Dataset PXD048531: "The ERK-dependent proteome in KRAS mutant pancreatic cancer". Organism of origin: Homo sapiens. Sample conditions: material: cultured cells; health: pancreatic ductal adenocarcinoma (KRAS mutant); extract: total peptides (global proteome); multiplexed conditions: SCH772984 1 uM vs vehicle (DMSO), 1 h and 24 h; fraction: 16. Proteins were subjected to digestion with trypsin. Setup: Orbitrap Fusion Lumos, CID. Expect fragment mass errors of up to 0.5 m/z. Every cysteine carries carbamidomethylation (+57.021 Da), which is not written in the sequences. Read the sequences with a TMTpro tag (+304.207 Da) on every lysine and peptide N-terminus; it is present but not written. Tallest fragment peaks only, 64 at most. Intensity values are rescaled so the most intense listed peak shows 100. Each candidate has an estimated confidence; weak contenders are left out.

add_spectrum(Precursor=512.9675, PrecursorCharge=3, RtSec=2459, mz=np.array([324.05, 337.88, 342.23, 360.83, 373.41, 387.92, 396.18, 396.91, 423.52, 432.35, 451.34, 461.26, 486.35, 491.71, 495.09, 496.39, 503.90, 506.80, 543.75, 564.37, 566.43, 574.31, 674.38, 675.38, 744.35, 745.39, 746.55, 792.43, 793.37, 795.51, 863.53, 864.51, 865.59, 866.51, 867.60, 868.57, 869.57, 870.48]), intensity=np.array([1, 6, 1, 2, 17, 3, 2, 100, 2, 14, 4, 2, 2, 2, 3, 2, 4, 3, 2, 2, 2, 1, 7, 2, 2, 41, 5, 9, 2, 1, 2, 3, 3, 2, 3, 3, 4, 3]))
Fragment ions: y1+ +K (451.34); y2+ +D (566.43); y4+ +PE (792.43); y4++ (396.91); y5++ +A (432.35); b4+ (674.38); b4++ (337.88); b5+ +A (745.39); b5++ (373.41); b8++ +PED (543.75); b4+ isotope (675.38); b5+ isotope (746.55); y4+ isotope (793.37)
Plausible peptides:
* AQGIAPEDK (almost certain, 99%)
Modifications: only the fixed ones; Elemental formula: C55[13C]14H115N13[15N]4O21; Mass error: +0.1 ppm; Matched intensity: 79%; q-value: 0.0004; Protein: Peptidyl-prolyl cis-trans isomerase D (PPID, Q08752); Taxon: Homo sapiens; Observed mass: 1535.881 Da; Order not fixed by the main ion series: A1-I4, P6-E7